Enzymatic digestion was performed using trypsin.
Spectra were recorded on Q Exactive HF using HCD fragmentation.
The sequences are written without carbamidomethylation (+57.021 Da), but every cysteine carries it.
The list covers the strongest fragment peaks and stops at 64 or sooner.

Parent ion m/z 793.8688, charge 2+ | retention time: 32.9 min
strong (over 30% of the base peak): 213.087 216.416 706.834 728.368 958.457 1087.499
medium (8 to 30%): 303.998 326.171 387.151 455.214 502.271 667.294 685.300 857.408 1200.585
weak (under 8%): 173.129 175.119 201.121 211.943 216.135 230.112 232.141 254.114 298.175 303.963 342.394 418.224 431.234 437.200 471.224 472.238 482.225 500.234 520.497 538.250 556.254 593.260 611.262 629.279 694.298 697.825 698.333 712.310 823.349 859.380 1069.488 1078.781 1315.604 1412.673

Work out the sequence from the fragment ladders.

Charge 2+ and m/z 793.8688 put the neutral mass of the precursor at 1585.723 Da.

Here is the y series, read from the C-terminus and starting from water plus a proton (19.018):
y1 175.119: +156.101 = R
y2 232.141: +57.022 = G
y(n) 431.234: +199.093 = possibly A + Q (order not shown)
y(n) 502.271: +71.037 = A
y(n) 728.368: +226.097 = possibly E + P (order not shown)
y(n) 857.408: +129.040 = E
y(n) 958.457: +101.049 = T
y(n) 1087.499: +129.042 = E
y(n) 1200.585: +113.086 = L/I
y(n) 1315.604: +115.019 = D
y(n) 1412.673: +97.069 = P
Spacing between the final y ion and MH+: 174.06 = possibly S + S

b ions, from the N-terminus, starting at a proton (1.007):
b(n) 387.151: +386.144 = a stretch that the mass alone does not identify
b(n) 500.234: +113.083 = L/I
b(n) 629.279: +129.045 = E

Reading, N- to C-terminus: (174.06 Da)PDLETE(226.097 Da)A(199.093 Da)GR (unresolved stretches are given as masses). L = Leu or Ile.

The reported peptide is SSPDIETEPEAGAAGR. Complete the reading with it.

Gap 174.06 -> SS (174.064)
Gap 226.097 -> PE (226.095)
Gap 199.093 -> GAA (199.096)
Total: 1585.722 Da calculated, 1585.723 Da from the precursor.

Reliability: 0.99
Fragment annotation: 175.12 = y1, 213.09 = int(PD), 232.14 = y2, 254.11 = b3-H2O, 326.17 = int(PDI), 387.15 = b4, 431.23 = y5, 455.21 = int(PDIE), 471.22 = y10-NH3++, 472.24 = a5, 482.23 = b5-H2O, 500.23 = b5, 502.27 = y6, 611.26 = b6-H2O, 629.28 = b6, 685.30 = int(PDIETE), 697.83 = y14-H2O++, 706.83 = y14++, 712.31 = b7-H2O, 728.37 = y8, 857.41 = y9, 958.46 = y10, 1069.49 = y11-H2O, 1087.50 = y11, 1200.59 = y12, 1315.60 = y13, 1412.67 = y14